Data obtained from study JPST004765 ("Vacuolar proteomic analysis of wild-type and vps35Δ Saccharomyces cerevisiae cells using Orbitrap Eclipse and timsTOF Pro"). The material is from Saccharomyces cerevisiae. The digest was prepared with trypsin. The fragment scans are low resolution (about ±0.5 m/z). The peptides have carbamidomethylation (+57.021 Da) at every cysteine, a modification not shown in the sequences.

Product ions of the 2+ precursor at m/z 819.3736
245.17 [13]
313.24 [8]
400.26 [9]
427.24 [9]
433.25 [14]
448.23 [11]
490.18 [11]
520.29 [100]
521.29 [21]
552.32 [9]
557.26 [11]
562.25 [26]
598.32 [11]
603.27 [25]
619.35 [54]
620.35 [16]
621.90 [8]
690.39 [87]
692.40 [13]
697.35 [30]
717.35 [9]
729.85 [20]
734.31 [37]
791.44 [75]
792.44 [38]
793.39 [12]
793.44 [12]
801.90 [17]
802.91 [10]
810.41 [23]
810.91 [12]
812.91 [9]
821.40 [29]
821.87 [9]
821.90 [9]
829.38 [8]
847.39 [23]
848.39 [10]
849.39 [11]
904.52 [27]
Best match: LMSDDGDITAVSSGNR
Chance of being right: 0.99
Could also be: none found
Modified residues: none; Molecular formula: C64H108N20O28S; Calculated monoisotopic mass: 1636.7363 Da; Bond coverage: 8 of 15; Protein match: NADPH--cytochrome P450 reductase (NCP1, P16603); Organism: Saccharomyces cerevisiae; Peptide ends: one end was not made by the enzyme
Explained peaks: 245.17 b2 | 433.25 y4 | 520.29 y5 | 521.29 y5 isotope | 562.25 b5 | 619.35 y6 | 620.35 y6 isotope | 690.39 y7 | 697.35 y14++ | 734.31 b7 | 791.44 y8 | 792.44 y8 isotope | 810.41 parent-H2O++ | 829.38 b8-H2O | 847.39 b8 | 848.39 b8 isotope | 904.52 y9